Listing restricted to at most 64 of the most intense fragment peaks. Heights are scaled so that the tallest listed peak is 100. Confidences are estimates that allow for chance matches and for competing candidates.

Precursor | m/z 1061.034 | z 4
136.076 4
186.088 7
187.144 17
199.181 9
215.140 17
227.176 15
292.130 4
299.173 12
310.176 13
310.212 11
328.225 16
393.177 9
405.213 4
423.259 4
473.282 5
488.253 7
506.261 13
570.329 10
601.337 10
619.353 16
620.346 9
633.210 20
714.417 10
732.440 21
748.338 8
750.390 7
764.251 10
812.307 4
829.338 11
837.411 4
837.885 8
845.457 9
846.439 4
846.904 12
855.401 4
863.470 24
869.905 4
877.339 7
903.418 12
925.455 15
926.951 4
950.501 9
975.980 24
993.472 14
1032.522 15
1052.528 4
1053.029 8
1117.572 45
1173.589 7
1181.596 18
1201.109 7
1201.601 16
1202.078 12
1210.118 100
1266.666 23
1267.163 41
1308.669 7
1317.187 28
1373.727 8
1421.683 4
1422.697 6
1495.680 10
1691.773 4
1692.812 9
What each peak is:
y13 1421.683
y17^2 925.455
y18^2 +T 975.980
y19^2 +L 1032.522
y21^2 +LG 1117.572
y22^2 +Q 1181.596
y23^2 +G 1210.118
y24^2 +I 1266.666
y25^2 +T 1317.187
y26^2 +L 1373.727
b2 +LL 227.176
b3 +T 328.225
b5 +YQ 619.353
b6 +L 732.440
b7 +M 863.470
b8 +S 950.501
b13 1495.680
b36^3 1308.669
y4-17^2 215.140
y20-17^2 1052.528
y23-18^2 1201.109
y23-17^2 1201.601
b3-18 310.212
b4-18 473.282
b5-18 601.337
b6-18 714.417
b7-18 845.457
b7-17 846.439
b15-18 1691.773
b15-17 1692.812
a2 199.181
GQ internal 186.088
YQ internal 292.130
IGQ internal 299.173
TYQ internal 393.177
YQL internal 405.213
LTYQ internal 506.261
imm. Y 136.076
y20-17^2+i 1053.029
y24^2+i 1267.163
y13+i 1422.697
Call: LLTYQLMSSDNNDLTIGQLGLTIMALTSSC[Carbamidomethyl]RDPGDKVSI 90%
Mods: carbamidomethylation on C30; Calculated monoisotopic mass: 4240.1065 Da; Intensity explained: 75%

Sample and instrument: Origin (species): Homo sapiens. Fragmented using HCD.